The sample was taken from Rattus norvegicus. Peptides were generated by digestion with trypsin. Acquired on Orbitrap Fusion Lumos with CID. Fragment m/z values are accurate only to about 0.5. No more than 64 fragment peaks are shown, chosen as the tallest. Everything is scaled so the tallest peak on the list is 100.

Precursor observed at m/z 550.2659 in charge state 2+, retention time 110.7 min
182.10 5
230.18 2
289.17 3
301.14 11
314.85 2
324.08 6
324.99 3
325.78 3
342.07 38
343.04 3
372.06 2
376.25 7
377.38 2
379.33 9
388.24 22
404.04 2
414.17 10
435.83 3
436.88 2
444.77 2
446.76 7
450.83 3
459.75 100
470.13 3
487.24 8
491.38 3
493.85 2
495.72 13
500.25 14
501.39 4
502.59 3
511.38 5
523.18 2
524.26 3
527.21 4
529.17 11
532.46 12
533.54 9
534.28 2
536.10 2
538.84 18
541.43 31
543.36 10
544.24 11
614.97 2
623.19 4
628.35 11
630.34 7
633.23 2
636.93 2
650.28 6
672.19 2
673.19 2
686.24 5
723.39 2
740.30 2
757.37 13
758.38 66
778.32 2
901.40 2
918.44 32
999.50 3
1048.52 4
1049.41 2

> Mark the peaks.
b5: 758.38
y2: 342.07
b6: 918.44
p-H2O(2+): 541.43
b1: 301.14
b3: 543.36
b2: 414.17
b4: 630.34
y2-H2O: 324.08
y1: 182.10
y5: 686.24
y3: 470.13
b6-NH3: 901.40
b5-H2O: 740.30

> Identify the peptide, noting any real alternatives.
1. [TMT6plex]-AIESQC[Carbamidomethyl]Y (secure)

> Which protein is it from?
Deaminated glutathione amidase (Nit1, Q7TQ94), residues 247 to 253.

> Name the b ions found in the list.
b1, b2, b3, b4, b5 and b6.

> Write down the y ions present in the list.
y1, y2, y3 and y5.

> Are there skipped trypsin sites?
There are none.